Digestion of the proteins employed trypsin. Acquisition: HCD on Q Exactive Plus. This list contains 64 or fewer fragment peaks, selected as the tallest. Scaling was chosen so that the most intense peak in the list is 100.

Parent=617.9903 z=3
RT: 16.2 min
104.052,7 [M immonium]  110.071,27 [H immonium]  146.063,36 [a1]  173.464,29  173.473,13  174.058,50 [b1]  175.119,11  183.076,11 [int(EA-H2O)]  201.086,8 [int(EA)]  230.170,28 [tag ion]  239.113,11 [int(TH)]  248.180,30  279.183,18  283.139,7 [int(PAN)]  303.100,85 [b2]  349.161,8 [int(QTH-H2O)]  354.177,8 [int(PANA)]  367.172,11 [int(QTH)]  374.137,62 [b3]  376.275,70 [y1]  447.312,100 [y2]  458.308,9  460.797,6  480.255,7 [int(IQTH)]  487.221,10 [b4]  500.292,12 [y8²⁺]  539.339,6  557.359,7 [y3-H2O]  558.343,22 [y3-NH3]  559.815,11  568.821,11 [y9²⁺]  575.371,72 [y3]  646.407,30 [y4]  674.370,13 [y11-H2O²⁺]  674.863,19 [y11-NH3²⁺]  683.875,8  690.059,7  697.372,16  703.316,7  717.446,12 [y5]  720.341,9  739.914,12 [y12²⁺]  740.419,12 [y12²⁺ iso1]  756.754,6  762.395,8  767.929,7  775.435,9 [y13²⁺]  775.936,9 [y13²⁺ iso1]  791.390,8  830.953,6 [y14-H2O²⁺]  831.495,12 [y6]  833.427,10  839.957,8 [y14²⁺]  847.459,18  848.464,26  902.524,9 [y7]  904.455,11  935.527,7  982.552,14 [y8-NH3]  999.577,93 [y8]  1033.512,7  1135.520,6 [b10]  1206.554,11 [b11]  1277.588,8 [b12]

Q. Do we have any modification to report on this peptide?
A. Yes, record acetylation on the N-terminus and a TMT 6/10/11-plex tag on K15.

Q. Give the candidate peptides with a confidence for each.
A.
#1 [Acetyl]-MEAIQTHPANAAQAK[TMT6plex] - 0.99

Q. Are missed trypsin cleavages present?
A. There are none.

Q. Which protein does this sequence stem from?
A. Putative tata-box binding protein (CTHT_0042720, G0SAL6, Chaetomium thermophilum), residues 1 to 15.

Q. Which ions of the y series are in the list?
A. y1, y2, y3, y4, y5, y6, y7, y8, y9, y12, y13 and y14.